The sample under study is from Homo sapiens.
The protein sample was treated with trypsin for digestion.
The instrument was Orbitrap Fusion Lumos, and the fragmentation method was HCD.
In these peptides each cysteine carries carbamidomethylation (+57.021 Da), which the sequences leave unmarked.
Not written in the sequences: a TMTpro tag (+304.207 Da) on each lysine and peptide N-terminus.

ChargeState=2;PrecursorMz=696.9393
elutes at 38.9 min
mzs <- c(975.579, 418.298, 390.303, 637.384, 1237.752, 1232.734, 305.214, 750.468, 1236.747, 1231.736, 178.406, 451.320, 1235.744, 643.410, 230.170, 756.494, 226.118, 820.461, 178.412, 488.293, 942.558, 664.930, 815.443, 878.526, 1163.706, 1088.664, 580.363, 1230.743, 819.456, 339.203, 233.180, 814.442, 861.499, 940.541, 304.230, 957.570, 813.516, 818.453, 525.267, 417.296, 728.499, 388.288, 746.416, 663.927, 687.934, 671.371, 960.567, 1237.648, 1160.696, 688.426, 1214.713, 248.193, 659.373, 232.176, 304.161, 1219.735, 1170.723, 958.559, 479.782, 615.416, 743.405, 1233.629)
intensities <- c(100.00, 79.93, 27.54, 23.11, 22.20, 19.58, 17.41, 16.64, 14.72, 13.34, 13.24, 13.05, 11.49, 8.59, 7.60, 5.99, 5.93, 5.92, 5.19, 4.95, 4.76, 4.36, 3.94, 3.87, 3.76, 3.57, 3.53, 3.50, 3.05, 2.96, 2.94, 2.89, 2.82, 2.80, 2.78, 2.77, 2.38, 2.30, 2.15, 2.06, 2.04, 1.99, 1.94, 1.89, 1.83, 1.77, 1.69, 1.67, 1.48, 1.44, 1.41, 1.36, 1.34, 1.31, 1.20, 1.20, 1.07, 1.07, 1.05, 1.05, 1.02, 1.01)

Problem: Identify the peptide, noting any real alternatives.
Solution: LPQLGEK, probability 99%

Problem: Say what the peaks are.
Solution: y6 at 975.579, b1 at 418.298, a1 at 390.303, y3 at 637.384, tag ion at 305.214, y4 at 750.468, y1 at 451.320, b3 at 643.410, b4 at 756.494, PQ internal at 226.118, y6^2 at 488.293, b6 at 942.558, y5 at 878.526, y2 at 580.363, PQL internal at 339.203, y5-NH3 at 861.499, y6-H2O at 957.570, b5 at 813.516, PQLGE internal at 525.267, a4 at 728.499, p-H2O^2 at 687.934, p-NH3^2 at 688.426, y6-NH3 at 958.559, y6-NH3^2 at 479.782, a3 at 615.416